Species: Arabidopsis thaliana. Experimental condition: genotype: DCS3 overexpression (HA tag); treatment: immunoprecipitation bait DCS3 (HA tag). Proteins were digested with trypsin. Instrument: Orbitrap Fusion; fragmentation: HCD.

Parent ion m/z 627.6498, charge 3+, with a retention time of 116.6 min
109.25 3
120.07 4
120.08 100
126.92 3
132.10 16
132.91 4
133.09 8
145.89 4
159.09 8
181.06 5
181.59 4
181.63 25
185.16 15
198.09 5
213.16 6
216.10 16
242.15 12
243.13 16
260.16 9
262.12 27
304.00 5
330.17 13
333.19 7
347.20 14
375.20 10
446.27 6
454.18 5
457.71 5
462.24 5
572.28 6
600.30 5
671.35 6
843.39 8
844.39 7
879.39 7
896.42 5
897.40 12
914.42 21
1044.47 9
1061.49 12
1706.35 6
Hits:
* LVDTNGAGDAFVGGFLSQL: highly likely
Mods: none; Formula: C84H129N21O28; Precursor mass error: -2.1 ppm; Intensity explained: 71%; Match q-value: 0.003; Neutral mass: 1879.928 Da; Specificity: one end was not made by the enzyme
Peak identities: 120.08 = imm F | 262.12 = internal-GGF | 914.42 = b10 | 243.13 = y2-NH3 | 216.10 = internal-TN | 132.10 = y1 | 185.16 = a2 | 347.20 = y3 | 330.17 = y3-NH3 | 242.15 = y2-H2O | 897.40 = b10-NH3 | 1061.49 = b11 | 375.20 = internal-AFVG | 260.16 = y2 | 1044.47 = b11-NH3 | 843.39 = b9 | 213.16 = b2 | 896.42 = b10-H2O | 198.09 = internal-TN-H2O | 600.30 = b6